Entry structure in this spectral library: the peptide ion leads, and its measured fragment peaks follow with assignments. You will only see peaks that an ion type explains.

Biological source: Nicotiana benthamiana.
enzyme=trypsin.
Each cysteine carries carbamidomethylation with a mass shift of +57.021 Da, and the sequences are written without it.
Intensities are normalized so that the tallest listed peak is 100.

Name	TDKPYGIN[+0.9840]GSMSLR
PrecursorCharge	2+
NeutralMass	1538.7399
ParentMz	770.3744
m/z	int	ion
345.17	4	b3
424.21	1	b4-H2O
442.22	2	b4
506.28	2	y4
605.29	2	b5
650.33	6	y6
747.34	2	y7-H2O
761.39	2	p-H2O++
765.36	4	y7
775.40	10	b7
890.43	3	b8
935.46	3	y9
1098.52	2	y10
1195.58	8	y11
1323.68	11	y12
1539.75	100	p
Chance of being right: 99%

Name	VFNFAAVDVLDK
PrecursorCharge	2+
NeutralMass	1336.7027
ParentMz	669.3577
m/z	int	ion
219.15	22	a2
247.14	24	b2
361.18	37	b3
375.23	24	y3
508.26	20	b4
633.30	15	b6-NH3
688.38	16	y6
731.39	23	b7-H2O
759.42	100	y7
830.45	48	y8
945.46	25	b9-H2O
977.53	27	y9
1091.57	11	y10
Chance of being right: 99%